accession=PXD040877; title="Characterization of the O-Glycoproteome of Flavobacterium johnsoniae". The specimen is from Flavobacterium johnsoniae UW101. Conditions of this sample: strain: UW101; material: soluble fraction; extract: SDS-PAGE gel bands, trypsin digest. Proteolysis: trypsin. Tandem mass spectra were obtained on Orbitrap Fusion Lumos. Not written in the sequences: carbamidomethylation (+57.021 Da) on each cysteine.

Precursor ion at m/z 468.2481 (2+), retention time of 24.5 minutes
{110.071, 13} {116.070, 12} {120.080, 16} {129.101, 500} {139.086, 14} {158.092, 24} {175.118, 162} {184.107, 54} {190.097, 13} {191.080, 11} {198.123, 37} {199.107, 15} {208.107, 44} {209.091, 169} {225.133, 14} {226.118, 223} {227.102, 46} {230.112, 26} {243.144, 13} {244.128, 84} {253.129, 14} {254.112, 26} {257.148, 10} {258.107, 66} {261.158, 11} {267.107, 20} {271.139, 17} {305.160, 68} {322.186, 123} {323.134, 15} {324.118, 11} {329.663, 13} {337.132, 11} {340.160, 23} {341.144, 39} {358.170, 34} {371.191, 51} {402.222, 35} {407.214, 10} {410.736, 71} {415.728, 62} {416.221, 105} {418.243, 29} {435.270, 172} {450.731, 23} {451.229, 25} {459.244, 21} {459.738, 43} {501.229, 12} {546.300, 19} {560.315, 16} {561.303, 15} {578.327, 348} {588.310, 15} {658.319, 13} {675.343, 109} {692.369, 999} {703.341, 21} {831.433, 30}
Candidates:
- DKNE[Methyl]LFR (high, 90%)
Modifications: methylation on E4
Error: -6.0 ppm
Explained intensity: 68%
Bonds covered: 6 of 6
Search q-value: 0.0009
Protein match: SusC-like TonB-dependent receptor (Fjoh_1560, A5FJN2)
Protein's organism: Flavobacterium johnsoniae
Measured neutral mass: 934.482 Da
Assigned peaks: 175.118: y1; 322.186: y2; 435.270: y3; 578.327: y4; 692.369: y5; 410.736: y6++; 244.128: b2; 358.170: b3; 501.229: b4; 158.092: y1-NH3; 305.160: y2-NH3; 418.243: y3-NH3; 560.315: y4-H2O; 561.303: y4-NH3; 675.343: y5-NH3; 402.222: y6-NH3++; 226.118: b2-H2O; 227.102: b2-NH3; 340.160: b3-H2O; 341.144: b3-NH3; 459.244: precursor-H2O++; 459.738: precursor-NH3++; 230.112: internal-NE[Methyl]-CO; 243.144: internal-KN; 257.148: internal-E[Methyl]L; 258.107: internal-NE[Methyl]; 261.158: internal-LF; 371.191: internal-NE[Methyl]L; 120.080: imm. F